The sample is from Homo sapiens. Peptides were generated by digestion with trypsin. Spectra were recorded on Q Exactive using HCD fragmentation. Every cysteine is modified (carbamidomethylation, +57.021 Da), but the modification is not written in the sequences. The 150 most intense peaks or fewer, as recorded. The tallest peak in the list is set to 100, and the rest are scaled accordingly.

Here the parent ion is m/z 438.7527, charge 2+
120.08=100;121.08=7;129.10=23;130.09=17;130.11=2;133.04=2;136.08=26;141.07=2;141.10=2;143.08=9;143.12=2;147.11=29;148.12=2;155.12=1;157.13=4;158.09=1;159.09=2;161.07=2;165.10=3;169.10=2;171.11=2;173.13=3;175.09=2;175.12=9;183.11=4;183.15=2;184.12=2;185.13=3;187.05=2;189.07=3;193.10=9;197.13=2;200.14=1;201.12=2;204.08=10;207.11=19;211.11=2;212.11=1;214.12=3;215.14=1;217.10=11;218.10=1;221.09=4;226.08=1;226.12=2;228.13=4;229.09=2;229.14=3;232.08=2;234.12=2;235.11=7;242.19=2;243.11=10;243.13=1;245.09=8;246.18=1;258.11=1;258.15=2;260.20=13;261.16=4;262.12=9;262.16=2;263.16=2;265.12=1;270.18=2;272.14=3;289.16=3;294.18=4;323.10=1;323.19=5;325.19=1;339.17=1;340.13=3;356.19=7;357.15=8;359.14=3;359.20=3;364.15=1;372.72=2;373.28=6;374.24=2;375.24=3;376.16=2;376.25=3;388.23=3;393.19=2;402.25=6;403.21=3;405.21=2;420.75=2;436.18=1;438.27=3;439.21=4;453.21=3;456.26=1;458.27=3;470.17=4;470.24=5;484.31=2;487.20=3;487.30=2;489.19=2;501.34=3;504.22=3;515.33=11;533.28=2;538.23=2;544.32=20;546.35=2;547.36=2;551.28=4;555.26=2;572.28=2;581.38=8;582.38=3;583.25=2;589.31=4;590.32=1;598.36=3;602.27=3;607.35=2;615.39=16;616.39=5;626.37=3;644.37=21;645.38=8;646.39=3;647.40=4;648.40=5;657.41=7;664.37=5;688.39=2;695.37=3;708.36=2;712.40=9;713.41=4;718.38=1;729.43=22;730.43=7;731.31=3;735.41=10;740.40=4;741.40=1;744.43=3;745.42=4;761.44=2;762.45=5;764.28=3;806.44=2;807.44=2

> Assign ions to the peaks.
- y1 +K, 147.11
- y2 +L, 260.20
- y3 +I, 373.28
- y4 +Q, 501.34
- y5 +N, 615.39
- y6 +N, 729.43
- b2 +FN, 262.12
- b3 +N, 376.16
- b4 +Q, 504.22
- y1-H2O, 129.10
- y1-NH3, 130.09
- y2-H2O, 242.19
- y4-NH3, 484.31
- y5-NH3, 598.36
- y6-NH3, 712.40
- b2-NH3, 245.09
- b3-NH3, 359.14
- b4-NH3, 487.20
- a2, 234.12
- internal NQI, 356.19
- internal NNQ, 357.15
- internal NNQI, 470.24
- imm. F, 120.08
- imm. F iso1, 121.08
- y1-H2O iso1, 130.11
- y1 iso1, 148.12
- y5 iso1, 616.39
- y6-NH3 iso1, 713.41
- y6 iso1, 730.43

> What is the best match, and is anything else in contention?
{"FNNQILK": 0.99}

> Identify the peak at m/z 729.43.
The ion y6 accounts for m/z 729.43: the last 6 residues (NNQILK), charge 1+.

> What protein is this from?
Matrix metalloproteinase-16 (MMP16, P51512), residues 510 to 516.

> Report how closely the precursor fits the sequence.
A theoretical m/z of 438.7505 puts the error at +5.0 ppm.